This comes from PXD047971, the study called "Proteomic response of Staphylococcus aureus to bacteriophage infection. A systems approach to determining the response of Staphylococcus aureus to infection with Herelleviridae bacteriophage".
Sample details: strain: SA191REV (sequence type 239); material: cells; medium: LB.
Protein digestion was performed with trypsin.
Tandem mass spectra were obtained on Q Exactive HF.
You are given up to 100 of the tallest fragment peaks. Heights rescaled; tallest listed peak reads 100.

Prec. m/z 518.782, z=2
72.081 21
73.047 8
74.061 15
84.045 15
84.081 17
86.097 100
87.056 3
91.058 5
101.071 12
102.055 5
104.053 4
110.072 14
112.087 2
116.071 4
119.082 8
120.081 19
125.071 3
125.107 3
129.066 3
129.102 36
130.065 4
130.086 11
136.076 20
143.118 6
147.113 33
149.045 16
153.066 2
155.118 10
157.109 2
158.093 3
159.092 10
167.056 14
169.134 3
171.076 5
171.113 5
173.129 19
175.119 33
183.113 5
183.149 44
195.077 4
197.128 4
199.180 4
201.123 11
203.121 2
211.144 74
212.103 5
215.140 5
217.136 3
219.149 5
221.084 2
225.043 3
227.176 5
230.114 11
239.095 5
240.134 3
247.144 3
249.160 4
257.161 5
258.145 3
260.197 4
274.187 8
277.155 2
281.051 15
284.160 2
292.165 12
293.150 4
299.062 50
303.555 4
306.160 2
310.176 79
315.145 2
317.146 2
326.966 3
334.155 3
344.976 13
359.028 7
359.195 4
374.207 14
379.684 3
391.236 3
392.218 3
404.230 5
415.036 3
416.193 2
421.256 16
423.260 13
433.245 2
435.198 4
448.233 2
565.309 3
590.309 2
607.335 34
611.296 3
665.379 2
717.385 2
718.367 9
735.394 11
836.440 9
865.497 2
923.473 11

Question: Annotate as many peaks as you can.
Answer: 175.119 (y1), 274.187 (y2), 421.256 (y3), 607.335 (y4), 735.394 (y5), 836.440 (y6), 923.473 (y7), 201.123 (b2), 157.109 (y1-H2O), 158.093 (y1-NH3), 257.161 (y2-NH3), 404.230 (y3-NH3), 590.309 (y4-NH3), 718.367 (y5-NH3), 183.113 (b2-H2O), 284.160 (b3-H2O), 173.129 (a2), 317.146 (internal-STQ), 416.193 (internal-TQW), 72.081 (immonium V), 74.061 (immonium T), 84.045 (immonium Q-NH3), 86.097 (immonium L/I), 101.071 (immonium Q), 112.087 (immonium R-NH3), 120.081 (immonium F), 159.092 (immonium W)

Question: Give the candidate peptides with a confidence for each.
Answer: LSTQWFVR, 0.99

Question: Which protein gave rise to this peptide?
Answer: Valine--tRNA ligase (valS, Q931Q1), residues 355 to 362.

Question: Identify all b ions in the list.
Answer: b2.